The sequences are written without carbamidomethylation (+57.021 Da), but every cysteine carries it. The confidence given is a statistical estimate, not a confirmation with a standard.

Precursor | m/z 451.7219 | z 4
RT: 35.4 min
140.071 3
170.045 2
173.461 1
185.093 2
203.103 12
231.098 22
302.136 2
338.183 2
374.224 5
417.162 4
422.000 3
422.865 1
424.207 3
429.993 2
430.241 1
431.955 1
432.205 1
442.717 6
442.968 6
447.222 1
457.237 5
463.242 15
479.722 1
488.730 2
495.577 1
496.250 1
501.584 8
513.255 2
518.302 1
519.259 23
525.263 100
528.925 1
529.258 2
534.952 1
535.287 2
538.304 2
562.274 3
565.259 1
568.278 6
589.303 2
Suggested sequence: TEADGRVVEGN[Deamidated]HTVYR
How sure: probable
Alternatives: n/a
Mods: deamidation on N11
Monoisotopic mass: 1802.8547 Da
Mass error: +2.1 ppm
Explained intensity: 71%
Bonds covered: 9 of 15
Measured neutral mass: 1802.858 Da
Assignments:
a2+	203.103
b2+	231.098
b3+	302.136
y2+	338.183
b4+	417.162
b12+++	422.865
y7++	424.207
parent-H2O++++	447.222
y12+++	463.242
y8-H2O++	479.722
y8++	488.730
y13+++	501.584
y14+++	525.263
y9-H2O++	529.258
y4+	538.304
b11++	565.259
y15+++	568.278

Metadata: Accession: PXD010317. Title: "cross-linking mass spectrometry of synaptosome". The sample under study is from Mus musculus. Cross-linking mass spectrometry with the MS-cleavable cross-linker DSSO was used to map protein-protein interactions and complex architecture in synaptosome and microsome fractions from mouse hippocampus and cerebellum. Each preparation was fractionated by strong cation exchange and the later, higher-charged fractions were analysed by LC-MS. Experimental condition: run type: fraction series; strain: C57BL/6; material: cerebellum; extract: synaptosome fraction; treatment: DSSO cross-linking; fraction: SCX fraction 17. The protein sample was treated with trypsin for digestion. The instrument was LTQ Orbitrap Elite, and the fragmentation method was CID.